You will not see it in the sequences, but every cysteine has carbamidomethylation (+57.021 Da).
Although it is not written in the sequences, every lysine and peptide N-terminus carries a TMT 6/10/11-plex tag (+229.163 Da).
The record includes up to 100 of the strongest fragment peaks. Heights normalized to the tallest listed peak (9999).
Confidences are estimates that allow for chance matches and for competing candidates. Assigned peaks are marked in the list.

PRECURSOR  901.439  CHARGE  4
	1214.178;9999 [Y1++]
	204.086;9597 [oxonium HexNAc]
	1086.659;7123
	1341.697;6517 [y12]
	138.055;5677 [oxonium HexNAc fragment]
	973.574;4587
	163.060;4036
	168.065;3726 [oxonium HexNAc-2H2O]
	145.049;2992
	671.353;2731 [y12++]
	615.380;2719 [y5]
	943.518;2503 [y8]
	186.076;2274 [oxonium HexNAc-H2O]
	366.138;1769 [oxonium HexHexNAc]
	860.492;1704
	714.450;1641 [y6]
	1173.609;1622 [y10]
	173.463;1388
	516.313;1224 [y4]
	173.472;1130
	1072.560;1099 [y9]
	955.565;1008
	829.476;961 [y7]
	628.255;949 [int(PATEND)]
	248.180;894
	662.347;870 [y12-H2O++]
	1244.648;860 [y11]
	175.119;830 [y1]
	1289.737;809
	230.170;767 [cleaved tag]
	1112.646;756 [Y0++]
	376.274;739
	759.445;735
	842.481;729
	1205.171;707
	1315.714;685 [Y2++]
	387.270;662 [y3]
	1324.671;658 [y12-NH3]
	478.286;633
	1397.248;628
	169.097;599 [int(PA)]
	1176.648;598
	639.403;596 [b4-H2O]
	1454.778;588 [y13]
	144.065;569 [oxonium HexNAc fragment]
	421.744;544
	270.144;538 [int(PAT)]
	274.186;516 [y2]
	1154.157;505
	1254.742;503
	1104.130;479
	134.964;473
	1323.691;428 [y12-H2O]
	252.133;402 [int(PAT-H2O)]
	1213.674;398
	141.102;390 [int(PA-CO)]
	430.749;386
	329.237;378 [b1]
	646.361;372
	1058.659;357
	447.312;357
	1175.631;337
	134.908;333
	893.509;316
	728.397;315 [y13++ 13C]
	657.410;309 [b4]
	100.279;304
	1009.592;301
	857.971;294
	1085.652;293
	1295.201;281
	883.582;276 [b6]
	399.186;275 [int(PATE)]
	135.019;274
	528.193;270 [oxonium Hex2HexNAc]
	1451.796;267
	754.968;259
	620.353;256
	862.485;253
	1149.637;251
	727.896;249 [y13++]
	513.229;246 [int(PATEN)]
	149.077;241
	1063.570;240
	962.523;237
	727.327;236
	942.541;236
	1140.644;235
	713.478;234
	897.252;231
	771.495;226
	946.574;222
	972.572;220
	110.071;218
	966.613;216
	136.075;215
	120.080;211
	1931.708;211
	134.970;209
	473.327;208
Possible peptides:
1. VN(HexNAc2Hex6)ITILPATENDVVEIVR (confidence 90%)
Modifications: an N-glycan of composition HexNAc2Hex6 on N2
Share of listed intensity explained: 61%
Protein match: Putative FAD binding protein (CTHT_0046740, G0S9Q6)
Residues: 87-104
Species: Chaetomium thermophilum
Order not shown by the fragments: N2-T4

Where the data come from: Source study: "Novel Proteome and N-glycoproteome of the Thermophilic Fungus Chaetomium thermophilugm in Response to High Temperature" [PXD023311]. Sample from Thermochaetoides thermophila. Recorded for this sample: strain: CGMCC 3.17990; material: mycelium; medium: CCM medium; time: 3 days growth; temperature: 30, 50 and 55 °C mixed in one TMT set; fraction: 1. Digested with trypsin. MS instrument: Q Exactive Plus | fragmentation: HCD.